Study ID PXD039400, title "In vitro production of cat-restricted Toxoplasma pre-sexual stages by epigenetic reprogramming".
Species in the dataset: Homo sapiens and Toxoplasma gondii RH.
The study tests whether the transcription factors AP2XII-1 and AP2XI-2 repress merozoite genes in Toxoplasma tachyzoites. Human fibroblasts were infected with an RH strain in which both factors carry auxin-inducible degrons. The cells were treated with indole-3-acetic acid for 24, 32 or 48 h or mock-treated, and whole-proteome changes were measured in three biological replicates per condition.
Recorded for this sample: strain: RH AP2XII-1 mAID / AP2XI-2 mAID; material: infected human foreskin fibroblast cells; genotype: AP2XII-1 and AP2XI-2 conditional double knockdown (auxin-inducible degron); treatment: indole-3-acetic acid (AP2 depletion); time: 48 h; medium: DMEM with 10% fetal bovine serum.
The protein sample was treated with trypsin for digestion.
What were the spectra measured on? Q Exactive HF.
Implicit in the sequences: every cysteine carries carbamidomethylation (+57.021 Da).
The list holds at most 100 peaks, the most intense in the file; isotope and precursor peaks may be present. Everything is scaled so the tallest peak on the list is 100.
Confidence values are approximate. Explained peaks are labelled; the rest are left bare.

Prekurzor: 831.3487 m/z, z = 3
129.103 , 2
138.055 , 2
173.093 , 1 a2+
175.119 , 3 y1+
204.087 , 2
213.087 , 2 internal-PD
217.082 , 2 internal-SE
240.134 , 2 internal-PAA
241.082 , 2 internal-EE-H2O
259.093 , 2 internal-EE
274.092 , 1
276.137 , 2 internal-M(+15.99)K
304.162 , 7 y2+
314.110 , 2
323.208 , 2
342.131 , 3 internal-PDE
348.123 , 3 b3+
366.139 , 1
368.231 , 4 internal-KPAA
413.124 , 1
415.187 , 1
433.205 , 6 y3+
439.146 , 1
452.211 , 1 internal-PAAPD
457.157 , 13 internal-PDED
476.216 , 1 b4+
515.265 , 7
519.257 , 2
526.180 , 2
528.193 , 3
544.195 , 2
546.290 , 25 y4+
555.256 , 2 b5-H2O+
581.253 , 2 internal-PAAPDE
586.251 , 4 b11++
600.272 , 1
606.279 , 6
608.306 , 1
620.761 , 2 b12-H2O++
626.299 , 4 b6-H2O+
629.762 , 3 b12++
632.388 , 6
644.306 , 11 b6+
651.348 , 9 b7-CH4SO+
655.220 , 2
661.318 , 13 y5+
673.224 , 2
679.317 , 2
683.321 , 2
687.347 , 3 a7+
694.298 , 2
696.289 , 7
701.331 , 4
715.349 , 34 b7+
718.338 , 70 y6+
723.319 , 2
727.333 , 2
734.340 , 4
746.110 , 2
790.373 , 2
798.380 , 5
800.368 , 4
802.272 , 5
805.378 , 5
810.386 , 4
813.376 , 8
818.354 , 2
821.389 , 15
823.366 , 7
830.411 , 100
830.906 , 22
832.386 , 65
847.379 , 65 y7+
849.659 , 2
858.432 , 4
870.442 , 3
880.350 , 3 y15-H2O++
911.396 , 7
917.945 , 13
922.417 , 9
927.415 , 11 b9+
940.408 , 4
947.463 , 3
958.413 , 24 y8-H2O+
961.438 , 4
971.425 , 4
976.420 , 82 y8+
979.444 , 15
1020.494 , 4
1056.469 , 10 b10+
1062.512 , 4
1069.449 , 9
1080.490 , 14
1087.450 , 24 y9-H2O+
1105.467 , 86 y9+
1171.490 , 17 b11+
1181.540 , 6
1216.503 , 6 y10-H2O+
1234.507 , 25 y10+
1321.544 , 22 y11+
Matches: {"AEM(+15.99)KPAAPDEDSEEEEGDLEER": 0.99}
Modifications: oxidation on M3 | Formula: C99H154N26O47S | Error: +2.5 ppm | Explained intensity: 59% | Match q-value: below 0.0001 | Organism: Toxoplasma gondii | Neutral mass: 2491.024 Da | Residues the ladder does not order: A1-M3, P5-A6, P8-D9
Looks chimeric with: LGKPHVPPAKPADAVGASEQSTTTGTSQSSEAGR, charge 4, m/z 830.67; its peaks: b6+ 632.388, y7+ 734.340, y10+ 979.444, y11+ 1080.490, y12+ 1181.540